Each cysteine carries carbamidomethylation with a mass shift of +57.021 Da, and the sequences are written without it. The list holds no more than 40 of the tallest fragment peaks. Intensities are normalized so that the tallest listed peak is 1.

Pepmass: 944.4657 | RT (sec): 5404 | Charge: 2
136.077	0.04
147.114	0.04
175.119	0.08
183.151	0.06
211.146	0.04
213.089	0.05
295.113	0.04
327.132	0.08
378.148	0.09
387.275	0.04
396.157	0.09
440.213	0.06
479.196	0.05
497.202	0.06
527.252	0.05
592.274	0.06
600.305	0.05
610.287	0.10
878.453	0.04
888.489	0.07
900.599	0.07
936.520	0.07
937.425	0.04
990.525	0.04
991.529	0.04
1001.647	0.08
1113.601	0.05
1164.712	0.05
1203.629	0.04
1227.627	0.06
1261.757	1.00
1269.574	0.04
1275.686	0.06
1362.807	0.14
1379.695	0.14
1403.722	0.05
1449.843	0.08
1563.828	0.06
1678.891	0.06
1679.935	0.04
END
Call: MYTIPLYEDLCTGALK
Probability: 90%
Not ruled out: none close
PTMs: only the fixed ones
Formula: C85H134N18O26S2
Theoretical neutral mass: 1886.9158 Da
Intensity explained: 13%
Protein: Aminopeptidase RNPEPL1 (RNPEPL1, Q9HAU8)
Position in protein: 632-647
Precursor neutral mass: 1886.917 Da
Stretches of unproven order: M1-Y2, P5-L15
Ion assignments: imm Y = 136.08; y1 = 147.11; b2 = 295.11; b3-H2O = 378.15; b3 = 396.16; y12 = 1379.70

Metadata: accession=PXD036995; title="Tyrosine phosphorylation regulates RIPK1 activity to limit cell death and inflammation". The sample material stems from Homo sapiens. The study asks how tyrosine phosphorylation of RIPK1 regulates TNF-induced cell death and inflammation. For the proteomics part, Flag-tagged human RIPK1 was overexpressed in HEK293T cells and immunoprecipitated to identify associated proteins, including candidate kinases, by LC-MS/MS of excised gel bands. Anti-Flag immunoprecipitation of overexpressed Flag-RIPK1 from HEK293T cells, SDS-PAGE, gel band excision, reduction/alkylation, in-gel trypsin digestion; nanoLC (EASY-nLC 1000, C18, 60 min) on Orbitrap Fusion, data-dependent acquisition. Sample conditions: strain: HEK293T; material: cells; genotype: overexpression of Flag-tagged human RIPK1; treatment: anti-Flag pull-down of Flag-RIPK1; extract: anti-Flag immunoprecipitate, in-gel tryptic digest. The protease here was trypsin. Fragment spectra were generated by HCD and measured on Orbitrap Fusion.